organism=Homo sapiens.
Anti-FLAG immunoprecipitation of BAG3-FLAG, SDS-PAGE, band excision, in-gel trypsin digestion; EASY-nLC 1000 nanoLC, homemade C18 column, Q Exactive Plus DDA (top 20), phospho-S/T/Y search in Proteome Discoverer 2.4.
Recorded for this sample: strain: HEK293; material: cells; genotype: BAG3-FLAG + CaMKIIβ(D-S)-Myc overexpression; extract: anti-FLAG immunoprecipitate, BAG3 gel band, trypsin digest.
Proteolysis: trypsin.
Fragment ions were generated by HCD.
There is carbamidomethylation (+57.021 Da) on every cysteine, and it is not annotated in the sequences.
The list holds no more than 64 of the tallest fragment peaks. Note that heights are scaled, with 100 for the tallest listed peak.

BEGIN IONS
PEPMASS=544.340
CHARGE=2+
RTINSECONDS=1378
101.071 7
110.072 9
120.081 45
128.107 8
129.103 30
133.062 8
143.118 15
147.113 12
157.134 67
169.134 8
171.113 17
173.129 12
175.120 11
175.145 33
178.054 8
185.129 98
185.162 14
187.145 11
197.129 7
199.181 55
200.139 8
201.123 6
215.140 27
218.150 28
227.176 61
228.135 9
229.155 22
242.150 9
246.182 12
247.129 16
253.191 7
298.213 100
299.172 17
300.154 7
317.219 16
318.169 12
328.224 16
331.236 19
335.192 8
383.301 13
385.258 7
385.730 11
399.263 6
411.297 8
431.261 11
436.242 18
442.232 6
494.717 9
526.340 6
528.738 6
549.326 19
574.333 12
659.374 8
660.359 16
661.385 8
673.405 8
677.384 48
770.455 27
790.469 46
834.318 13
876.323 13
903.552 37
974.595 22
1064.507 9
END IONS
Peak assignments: [(147.11, "y1 +K"), (335.19, "y3 +TS"), (436.24, "y4 +T"), (549.33, "y5 +I"), (677.38, "y6 +Q"), (790.47, "y7 +I"), (903.55, "y8 +L"), (974.60, "y9 +A"), (185.13, "b2 +LA"), (298.21, "b3 +L"), (411.30, "b4 +I"), (129.10, "y1-H2O"), (318.17, "y3-NH3"), (659.37, "y6-H2O"), (660.36, "y6-NH3"), (157.13, "a2"), (383.30, "a4"), (187.15, "internal-IT-CO"), (197.13, "internal-IT-H2O"), (199.18, "internal-LI-CO"), (215.14, "internal-IT"), (227.18, "internal-LI"), (242.15, "internal-IQ"), (101.07, "imm Q")]
First choice: LALIQITTSK (99%)
Formula: C49H90N12O15
Calculated monoisotopic mass: 1086.6649 Da
Matched intensity: 58%
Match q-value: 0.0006
From protein: BBSome complex member BBS7 (BBS7, Q8IWZ6)
Position in protein: 216-225
Taxon: Homo sapiens
Stretches of unproven order: T8-S9